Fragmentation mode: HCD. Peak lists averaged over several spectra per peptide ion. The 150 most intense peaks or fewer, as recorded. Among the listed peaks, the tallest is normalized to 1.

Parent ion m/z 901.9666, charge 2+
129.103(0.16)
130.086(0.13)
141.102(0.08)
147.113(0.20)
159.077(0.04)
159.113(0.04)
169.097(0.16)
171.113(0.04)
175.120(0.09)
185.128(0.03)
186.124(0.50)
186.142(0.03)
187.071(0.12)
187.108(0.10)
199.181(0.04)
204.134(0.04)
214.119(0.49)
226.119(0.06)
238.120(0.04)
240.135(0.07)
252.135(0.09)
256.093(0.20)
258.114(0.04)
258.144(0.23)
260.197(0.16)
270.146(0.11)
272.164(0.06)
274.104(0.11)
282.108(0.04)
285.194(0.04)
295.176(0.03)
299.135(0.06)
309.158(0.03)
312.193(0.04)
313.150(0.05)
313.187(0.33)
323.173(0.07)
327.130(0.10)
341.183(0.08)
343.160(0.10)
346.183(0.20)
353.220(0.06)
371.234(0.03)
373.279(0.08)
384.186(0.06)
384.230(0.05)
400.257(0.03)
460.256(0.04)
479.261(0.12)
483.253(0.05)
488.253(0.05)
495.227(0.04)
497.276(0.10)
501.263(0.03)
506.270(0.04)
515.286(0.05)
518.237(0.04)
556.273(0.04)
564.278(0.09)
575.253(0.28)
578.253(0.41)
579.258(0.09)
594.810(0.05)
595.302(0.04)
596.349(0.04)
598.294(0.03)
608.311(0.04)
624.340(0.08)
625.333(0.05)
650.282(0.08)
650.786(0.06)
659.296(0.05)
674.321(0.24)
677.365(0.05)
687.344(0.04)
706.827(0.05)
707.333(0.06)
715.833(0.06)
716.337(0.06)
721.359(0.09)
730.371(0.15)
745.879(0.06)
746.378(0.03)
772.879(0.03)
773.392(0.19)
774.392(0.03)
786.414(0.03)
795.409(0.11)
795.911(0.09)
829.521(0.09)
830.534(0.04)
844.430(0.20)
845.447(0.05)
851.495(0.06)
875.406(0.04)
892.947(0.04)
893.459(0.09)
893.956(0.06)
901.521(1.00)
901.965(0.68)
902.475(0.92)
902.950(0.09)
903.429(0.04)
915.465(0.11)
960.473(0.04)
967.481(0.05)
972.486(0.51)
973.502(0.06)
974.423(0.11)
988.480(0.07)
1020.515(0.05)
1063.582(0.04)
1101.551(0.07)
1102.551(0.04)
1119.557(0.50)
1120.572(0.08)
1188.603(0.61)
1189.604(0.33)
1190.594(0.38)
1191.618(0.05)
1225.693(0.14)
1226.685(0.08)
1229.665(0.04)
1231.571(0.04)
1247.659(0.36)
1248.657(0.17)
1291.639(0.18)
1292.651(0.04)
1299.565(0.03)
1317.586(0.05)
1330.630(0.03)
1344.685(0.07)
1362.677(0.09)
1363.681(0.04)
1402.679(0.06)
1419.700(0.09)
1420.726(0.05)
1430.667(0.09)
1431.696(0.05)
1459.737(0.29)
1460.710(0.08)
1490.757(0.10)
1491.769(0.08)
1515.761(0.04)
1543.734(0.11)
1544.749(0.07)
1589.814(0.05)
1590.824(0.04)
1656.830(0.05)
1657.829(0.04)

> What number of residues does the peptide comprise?
18 residues in total.

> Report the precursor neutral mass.
1801.919 Da = 2 × (m/z − 1.00728).

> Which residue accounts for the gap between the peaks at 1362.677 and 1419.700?
It works out to 57.023, which fits glycine (G) (residue mass 57.021).

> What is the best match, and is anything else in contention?
NVVAGDPSPDGQGTLLIK with a sodium ion in place of a proton (+21.982 Da) (unlocalised), 0.99

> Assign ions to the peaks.
129.10 [y1-H2O]; 130.09 [y1-NH3]; 147.11 [y1]; 186.12 [a2]; 214.12 [b2]; 260.20 [y2]; 272.16 [int. GTL]; 285.19 [a3]; 295.18 [b3-H2O]; 313.19 [b3]; 343.16 [int. VAGD]; 373.28 [y3]; 384.23 [b4]; 556.27 [b6]; 624.34 [y12 2+]; 745.88 [y15 2+]; 746.38 [y15 2+ 13C]; 786.41 [y16-H2O 2+]; 795.41 [y16 2+]; 795.91 [y16 2+ 13C]; 829.52 [y8]; 830.53 [y8 13C]; 892.95 [prec-H2O 2+]; 893.46 [prec-NH3 2+]; 893.96 [prec-NH3 2+ 13C]; 901.97 [prec 2+]; 902.48 [prec 2+ 13C]; 974.42 [b10]; 1063.58 [y10]; 1229.67 [y12-H2O]; 1247.66 [y12]; 1248.66 [y12 13C]; 1299.57 [b14-H2O]; 1317.59 [b14]; 1344.69 [y13-H2O]; 1362.68 [y13]; 1363.68 [y13 13C]; 1402.68 [y14-NH3]; 1419.70 [y14]; 1420.73 [y14 13C]; 1430.67 [b15]; 1490.76 [y15]; 1491.77 [y15 13C]; 1515.76 [a16]; 1543.73 [b16]; 1544.75 [b16 13C]; 1589.81 [y16]; 1590.82 [y16 13C]; 1656.83 [b17]; 1657.83 [b17 13C]

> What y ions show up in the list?
y1, y2, y3, y8, y10, y12, y13, y14, y15 and y16.

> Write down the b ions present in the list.
b2, b3, b4, b6, b10, b14, b15, b16 and b17.

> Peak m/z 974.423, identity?
Identity of m/z 974.423: b10 - the first 10 residues (NVVAGDPSPD), charge 1+.